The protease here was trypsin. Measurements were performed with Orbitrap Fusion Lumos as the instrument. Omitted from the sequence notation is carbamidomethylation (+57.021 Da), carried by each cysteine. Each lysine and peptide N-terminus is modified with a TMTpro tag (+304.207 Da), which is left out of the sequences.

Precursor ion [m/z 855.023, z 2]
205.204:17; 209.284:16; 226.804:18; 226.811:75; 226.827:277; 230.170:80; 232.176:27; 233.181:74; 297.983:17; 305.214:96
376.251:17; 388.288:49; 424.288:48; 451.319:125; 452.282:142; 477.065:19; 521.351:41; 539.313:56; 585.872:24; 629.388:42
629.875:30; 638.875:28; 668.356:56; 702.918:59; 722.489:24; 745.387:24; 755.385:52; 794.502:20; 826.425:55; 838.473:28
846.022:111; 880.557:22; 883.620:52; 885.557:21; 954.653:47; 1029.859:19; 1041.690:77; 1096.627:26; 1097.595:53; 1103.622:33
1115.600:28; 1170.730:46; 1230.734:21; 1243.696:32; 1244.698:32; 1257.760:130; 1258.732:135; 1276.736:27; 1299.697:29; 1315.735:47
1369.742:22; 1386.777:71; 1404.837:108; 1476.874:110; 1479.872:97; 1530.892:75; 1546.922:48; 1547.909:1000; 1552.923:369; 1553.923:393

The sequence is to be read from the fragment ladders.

Neutral mass 1708.031 Da (precursor m/z 855.023, 2+).

y series, C-terminal end first, starting from the mass of water plus a proton (19.018):
y1 451.319: +432.301 = K(+304.21)
y2 883.620: +432.301 = K(+304.21)
y3 954.653: +71.033 = A
y4 1041.690: +87.037 = S
y5 1170.730: +129.040 = E
y6 1257.760: +87.030 = S
Gap between the last y ion and the whole peptide (MH+): 451.28 = F with the terminal +304.21

b ladder (N-terminus first), start = proton (1.007):
b1 452.282: +451.275 = F with the terminal +304.21
b2 539.313: +87.031 = S
b3 668.356: +129.043 = E
b4 755.385: +87.029 = S
b5 826.425: +71.040 = A
b6 1258.732: +432.307 = K(+304.21)
Whole peptide (MH+, less water) minus the last b ion: 432.30 = K(+304.21)

Match: FSESAKK, calculated mass 1708.034 Da.

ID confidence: 99%
What each peak is:
| m/z | ion |
|---|---|
| 305.214 | tag ion |
| 424.288 | a1 |
| 451.319 | y1 |
| 452.282 | b1 |
| 521.351 | y4(2+) |
| 539.313 | b2 |
| 585.872 | y5(2+) |
| 629.388 | y6(2+) |
| 629.875 | b6(2+) |
| 668.356 | b3 |
| 755.385 | b4 |
| 826.425 | b5 |
| 846.022 | parent-H2O(2+) |
| 883.620 | y2 |
| 954.653 | y3 |
| 1041.690 | y4 |
| 1170.730 | y5 |
| 1230.734 | a6 |
| 1257.760 | y6 |
| 1258.732 | b6 |